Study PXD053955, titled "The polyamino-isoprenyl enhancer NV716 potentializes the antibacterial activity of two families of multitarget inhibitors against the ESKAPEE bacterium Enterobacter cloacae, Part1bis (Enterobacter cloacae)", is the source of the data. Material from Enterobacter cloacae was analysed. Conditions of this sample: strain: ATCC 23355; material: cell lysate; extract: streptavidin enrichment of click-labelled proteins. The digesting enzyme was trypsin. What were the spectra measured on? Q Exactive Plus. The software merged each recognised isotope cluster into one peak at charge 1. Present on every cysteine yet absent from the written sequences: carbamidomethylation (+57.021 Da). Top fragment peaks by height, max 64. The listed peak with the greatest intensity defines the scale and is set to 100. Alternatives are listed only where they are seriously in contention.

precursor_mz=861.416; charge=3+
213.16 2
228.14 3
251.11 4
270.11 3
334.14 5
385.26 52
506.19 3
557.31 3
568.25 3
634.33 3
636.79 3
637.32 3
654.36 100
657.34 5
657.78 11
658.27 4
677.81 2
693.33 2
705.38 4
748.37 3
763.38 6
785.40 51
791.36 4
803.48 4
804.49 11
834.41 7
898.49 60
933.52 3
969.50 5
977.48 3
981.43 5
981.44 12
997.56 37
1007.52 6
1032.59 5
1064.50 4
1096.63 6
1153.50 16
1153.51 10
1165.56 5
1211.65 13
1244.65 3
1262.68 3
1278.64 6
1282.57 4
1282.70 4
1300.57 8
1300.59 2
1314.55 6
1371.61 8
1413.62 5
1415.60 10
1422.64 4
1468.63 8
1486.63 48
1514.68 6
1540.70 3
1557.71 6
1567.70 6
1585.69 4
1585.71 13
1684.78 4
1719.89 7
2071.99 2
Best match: ATPHINAEM[+15.9949]GDFADVVLMPGDPLR
Probability: 0.99
PTMs: oxidation on M9
Elemental formula: C112H176N30O36S2
Bond coverage: 13 of 23
Order taken from the database: A1-N6, M9-D11, G20-D21, P22-R24
Assigned peaks: int. VL (213.16) | int. IN (228.14) | int. PGD (270.11) | int. DFA (334.14) | y3 (385.26) | y5 (557.31) | b11-H2O++ (568.25) | b6 (634.33) | y6 (654.36) | b7 (705.38) | y7 (785.40) | b8 (834.41) | y8 (898.49) | y9 (997.56) | y10 (1096.63) | b11 (1153.50) | y11 (1211.65) | b12-H2O (1282.57) | y12 (1282.70) | b12 (1300.57) | b13 (1371.61) | b14-CH4SO (1422.64) | b14-H2O (1468.63) | b14 (1486.63) | a15 (1557.71) | b15-H2O (1567.70) | b15 (1585.69) | b16 (1684.78)